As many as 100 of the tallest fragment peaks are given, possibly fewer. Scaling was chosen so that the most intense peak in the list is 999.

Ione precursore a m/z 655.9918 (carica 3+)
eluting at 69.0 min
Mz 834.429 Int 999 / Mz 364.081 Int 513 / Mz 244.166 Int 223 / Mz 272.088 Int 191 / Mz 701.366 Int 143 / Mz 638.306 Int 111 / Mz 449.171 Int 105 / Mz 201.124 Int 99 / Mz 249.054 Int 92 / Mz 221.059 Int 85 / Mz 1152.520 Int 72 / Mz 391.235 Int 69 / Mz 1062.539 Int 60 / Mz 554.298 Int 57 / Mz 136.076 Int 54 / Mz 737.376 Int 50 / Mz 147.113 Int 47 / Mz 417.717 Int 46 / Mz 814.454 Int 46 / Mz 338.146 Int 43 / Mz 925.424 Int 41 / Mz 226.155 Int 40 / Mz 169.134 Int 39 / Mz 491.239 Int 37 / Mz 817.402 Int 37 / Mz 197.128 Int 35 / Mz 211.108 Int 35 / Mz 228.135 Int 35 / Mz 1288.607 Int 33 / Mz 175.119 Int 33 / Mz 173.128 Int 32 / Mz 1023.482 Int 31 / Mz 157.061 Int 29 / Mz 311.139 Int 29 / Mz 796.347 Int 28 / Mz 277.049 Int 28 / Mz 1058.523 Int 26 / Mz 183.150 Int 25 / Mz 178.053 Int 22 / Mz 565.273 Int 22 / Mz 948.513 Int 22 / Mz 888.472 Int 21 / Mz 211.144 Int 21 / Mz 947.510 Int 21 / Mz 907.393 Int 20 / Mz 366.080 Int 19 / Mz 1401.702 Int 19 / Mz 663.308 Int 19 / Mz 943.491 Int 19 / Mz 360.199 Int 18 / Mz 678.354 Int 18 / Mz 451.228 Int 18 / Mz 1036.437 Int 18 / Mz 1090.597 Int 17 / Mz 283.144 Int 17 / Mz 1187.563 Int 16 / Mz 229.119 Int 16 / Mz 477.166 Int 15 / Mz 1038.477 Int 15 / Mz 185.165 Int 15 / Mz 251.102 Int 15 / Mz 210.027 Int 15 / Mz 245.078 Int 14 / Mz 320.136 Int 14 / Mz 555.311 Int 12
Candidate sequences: {"VQEAHLTEDQ[+0.9840]IFYFPK": "99%"}
Modified residues: deamidation on Q10
Theoretical neutral mass: 1964.9520 Da
Precursor mass error: +0.8 ppm
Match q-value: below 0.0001
Protein match: Complement component C8 gamma chain (C8G, P07360)
Taxon: Homo sapiens
Observed mass: 1964.954 Da
Residues whose order the peaks leave open: V1-Q2, E3-H5
Marked peaks:
ion	m/z
Y immonium	136.076
y1	147.113
b2-NH3	211.108
y2-H2O	226.155
b2	228.135
y2	244.166
b5 2+	283.144
internal EAH-H2O	320.136
internal EAH	338.146
y3	391.235
internal EAHL	451.228
y4	554.298
b5	565.273
b6	678.354
y5	701.366
y6	814.454
y7	943.491
b9	1023.482
y8	1058.523
b10	1152.520
y9	1187.563
y10	1288.607
y11	1401.702

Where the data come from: Taxonomy: Homo sapiens. Digested with trypsin. Data were collected on Q Exactive HF.